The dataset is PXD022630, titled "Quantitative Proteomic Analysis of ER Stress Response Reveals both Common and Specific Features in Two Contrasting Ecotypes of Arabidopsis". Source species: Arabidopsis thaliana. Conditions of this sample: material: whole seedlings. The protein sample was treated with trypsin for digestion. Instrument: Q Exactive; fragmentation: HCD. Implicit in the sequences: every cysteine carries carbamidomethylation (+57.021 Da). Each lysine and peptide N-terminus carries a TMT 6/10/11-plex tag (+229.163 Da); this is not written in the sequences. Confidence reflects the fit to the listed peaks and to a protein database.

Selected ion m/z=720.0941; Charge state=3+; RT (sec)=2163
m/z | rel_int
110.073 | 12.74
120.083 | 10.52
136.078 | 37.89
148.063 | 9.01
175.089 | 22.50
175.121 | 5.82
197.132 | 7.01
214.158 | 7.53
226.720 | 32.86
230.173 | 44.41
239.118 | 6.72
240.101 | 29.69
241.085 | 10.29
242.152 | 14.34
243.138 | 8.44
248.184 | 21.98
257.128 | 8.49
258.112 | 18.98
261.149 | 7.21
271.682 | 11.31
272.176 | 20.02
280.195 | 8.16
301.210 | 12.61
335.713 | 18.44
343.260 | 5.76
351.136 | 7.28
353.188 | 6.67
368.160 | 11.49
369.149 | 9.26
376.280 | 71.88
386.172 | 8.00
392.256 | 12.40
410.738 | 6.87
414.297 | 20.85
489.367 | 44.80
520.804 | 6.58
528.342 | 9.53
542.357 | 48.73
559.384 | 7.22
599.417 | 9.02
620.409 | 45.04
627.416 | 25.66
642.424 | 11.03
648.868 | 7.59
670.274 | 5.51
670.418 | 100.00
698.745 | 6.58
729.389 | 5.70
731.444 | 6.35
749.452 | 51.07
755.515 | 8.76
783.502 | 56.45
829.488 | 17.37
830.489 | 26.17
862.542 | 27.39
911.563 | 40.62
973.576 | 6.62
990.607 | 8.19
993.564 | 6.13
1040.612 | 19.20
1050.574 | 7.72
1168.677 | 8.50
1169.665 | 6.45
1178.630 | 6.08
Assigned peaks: 376.280 y1, 489.367 y2, 620.409 y3, 749.452 y4, 862.542 y5, 990.607 y6, 301.210 b1, 414.297 b2, 542.357 b3, 670.418 b4, 783.502 b5, 911.563 b6, 1040.612 b7, 1168.677 b8, 731.444 y4-H2O, 973.576 y6-NH3, 642.424 a4, 755.515 a5, 214.158 int. LQ-CO, 240.101 int. QE-H2O, 242.152 int. LQ, 243.138 int. LE, 257.128 int. QQ, 258.112 int. QE, 368.160 int. QEQ-H2O, 386.172 int. QEQ, 230.173 whole tag, 1169.665 b8 isotope
Peptide call: ALQQLQEQQLEMLK
Certainty: high, 99%
Modified residues: only the fixed ones
Molecular formula: C89[13C]8H166N22[15N]2O28S
Mass error: +17.2 ppm
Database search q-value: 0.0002
Stretches of unproven order: none